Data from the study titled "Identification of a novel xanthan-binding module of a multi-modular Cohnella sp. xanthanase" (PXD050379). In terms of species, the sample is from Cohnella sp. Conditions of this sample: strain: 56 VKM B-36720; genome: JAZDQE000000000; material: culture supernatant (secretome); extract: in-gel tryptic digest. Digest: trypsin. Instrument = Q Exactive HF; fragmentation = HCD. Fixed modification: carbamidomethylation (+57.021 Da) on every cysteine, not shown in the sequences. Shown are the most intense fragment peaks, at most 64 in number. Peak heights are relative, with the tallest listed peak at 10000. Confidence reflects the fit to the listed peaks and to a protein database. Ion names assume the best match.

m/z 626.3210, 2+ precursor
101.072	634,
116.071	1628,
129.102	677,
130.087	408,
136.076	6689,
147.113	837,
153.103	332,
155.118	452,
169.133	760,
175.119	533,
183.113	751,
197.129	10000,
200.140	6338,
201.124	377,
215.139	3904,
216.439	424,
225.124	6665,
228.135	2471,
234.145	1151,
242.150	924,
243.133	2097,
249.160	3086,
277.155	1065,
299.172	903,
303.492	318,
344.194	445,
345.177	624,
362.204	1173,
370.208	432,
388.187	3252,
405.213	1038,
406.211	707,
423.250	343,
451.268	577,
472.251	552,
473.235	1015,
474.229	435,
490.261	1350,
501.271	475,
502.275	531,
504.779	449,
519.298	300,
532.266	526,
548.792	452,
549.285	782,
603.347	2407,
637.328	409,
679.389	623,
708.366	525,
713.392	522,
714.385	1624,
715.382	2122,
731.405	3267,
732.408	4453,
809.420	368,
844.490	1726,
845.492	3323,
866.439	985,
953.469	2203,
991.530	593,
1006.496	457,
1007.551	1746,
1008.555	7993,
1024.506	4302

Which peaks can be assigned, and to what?
175.119 [y1 +R], 451.268 [y3 +YI], 637.328 [y5 +AD], 708.366 [y6 +A], 809.420 [y7 +T], 405.213 [y7^2], 866.439 [y8 +G], 953.469 [y9 +S], 1024.506 [y10 +A], 228.135 [b2 +NI], 299.172 [b3 +A], 1006.496 [y10-H2O], 200.140 [a2], 136.076 [imm. Y]

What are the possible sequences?
NIASGTAADYIR - 0.99

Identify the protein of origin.
VWA domain-containing protein (KB449_22280, A0ABT6TLJ3, Cohnella hashimotonis), residues 138 to 149.

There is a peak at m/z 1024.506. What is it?
m/z 1024.506 is y10: the last 10 residues (ASGTAADYIR), charge 1+.